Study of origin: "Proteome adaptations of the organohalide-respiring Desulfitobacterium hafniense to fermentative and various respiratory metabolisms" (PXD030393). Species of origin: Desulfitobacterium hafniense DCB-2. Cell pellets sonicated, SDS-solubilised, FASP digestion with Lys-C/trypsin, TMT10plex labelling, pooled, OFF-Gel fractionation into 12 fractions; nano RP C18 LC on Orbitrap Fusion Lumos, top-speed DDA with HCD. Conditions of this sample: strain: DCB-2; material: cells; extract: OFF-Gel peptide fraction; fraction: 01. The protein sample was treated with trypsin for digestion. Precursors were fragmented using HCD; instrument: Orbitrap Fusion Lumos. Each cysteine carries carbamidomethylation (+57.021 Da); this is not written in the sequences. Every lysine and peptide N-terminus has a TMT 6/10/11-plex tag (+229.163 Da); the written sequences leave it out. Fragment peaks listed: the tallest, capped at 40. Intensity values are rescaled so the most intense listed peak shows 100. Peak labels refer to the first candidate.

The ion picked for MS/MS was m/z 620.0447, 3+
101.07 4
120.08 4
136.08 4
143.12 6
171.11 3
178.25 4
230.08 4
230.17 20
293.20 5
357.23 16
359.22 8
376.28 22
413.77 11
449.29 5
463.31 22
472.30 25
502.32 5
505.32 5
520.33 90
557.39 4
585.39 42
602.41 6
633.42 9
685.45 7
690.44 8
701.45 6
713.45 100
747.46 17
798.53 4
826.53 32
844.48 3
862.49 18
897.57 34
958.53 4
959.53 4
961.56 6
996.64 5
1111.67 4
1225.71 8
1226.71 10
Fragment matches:
- 101.07: imm(Q)
- 143.12: int. AV-CO
- 171.11: int. AV
- 230.08: int. DGG
- 230.17: tag ion
- 359.22: b(1)
- 376.28: y(1)
- 463.31: y(2)
- 472.30: b(2)
- 502.32: y(3)-H2O
- 520.33: y(3)
- 557.39: a(3)
- 585.39: b(3)
- 633.42: y(4)
- 685.45: a(4)
- 690.44: y(5)
- 713.45: b(4)
- 747.46: y(6)
- 798.53: a(5)
- 826.53: b(5)
- 844.48: y(7)-H2O
- 862.49: y(7)
- 897.57: b(6)
- 961.56: y(8)
- 996.64: b(7)
- 1111.67: b(8)
- 1225.71: b(10)
- 1226.71: b(10) isotope
Peptide: ELLQLAVDGGIGSK (0.99)
Formula: C77[13C]8H146N18[15N]2O25 | Explained intensity: 88% | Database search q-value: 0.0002 | Protein match: CRISPR-associated endoribonuclease (Dhaf_3942, B8FSG8) | Position in protein: 220-233 | Residues whose order the peaks leave open: none